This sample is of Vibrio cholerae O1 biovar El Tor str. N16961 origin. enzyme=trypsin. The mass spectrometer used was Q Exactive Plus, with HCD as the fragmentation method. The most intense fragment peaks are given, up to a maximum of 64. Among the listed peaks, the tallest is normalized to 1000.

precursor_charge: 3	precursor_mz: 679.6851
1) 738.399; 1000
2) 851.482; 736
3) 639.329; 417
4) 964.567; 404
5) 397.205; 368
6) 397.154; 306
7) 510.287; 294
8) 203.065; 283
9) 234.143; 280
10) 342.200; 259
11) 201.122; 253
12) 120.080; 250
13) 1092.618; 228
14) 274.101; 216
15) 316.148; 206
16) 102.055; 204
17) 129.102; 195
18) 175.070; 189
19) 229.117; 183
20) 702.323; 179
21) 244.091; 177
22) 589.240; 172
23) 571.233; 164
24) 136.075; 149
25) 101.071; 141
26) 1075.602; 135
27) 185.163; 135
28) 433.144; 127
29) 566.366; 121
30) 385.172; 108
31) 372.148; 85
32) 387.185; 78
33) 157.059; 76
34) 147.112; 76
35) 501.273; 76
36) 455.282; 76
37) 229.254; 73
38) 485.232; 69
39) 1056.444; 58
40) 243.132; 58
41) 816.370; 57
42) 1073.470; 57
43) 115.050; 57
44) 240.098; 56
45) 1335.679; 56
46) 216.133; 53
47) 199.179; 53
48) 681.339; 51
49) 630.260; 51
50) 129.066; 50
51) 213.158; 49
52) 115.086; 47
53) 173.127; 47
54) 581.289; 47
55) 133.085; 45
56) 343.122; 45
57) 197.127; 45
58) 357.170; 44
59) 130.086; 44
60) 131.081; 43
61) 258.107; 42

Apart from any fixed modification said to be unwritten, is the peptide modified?
The answer is no.

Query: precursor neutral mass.
Taking the proton mass 1.00728 off the m/z and then multiplying by 3 gives 2036.033 Da.

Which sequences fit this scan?
SDLSADINEQLIVELYSK (prob. 0.99)

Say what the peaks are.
{"imm(Q)": 101.07, "imm(E)": 102.06, "y1-H2O": 129.10, "y1-NH3": 130.09, "imm(Y)": 136.08, "y1": 147.11, "internal-LS-CO": 173.13, "a2": 175.07, "internal-IV-CO": 185.16, "internal-LS": 201.12, "b2": 203.07, "internal-IV": 213.16, "y2-H2O": 216.13, "internal-DL": 229.12, "y2": 234.14, "internal-EQ-H2O": 240.10, "internal-EL": 243.13, "internal-NE": 244.09, "internal-EQ": 258.11, "internal-SAD": 274.10, "b3": 316.15, "internal-IVE": 342.20, "internal-NEQ": 372.15, "b4-H2O": 385.17, "internal-DLSA": 387.19, "y3": 397.21, "internal-LIVE": 455.28, "internal-INEQ": 485.23, "y4": 510.29, "b6-H2O": 571.23, "b6": 589.24, "y5": 639.33, "b7": 702.32, "y6": 738.40, "b8": 816.37, "y7": 851.48, "y8": 964.57, "b10-NH3": 1056.44, "b10": 1073.47, "y9-NH3": 1075.60, "y9": 1092.62}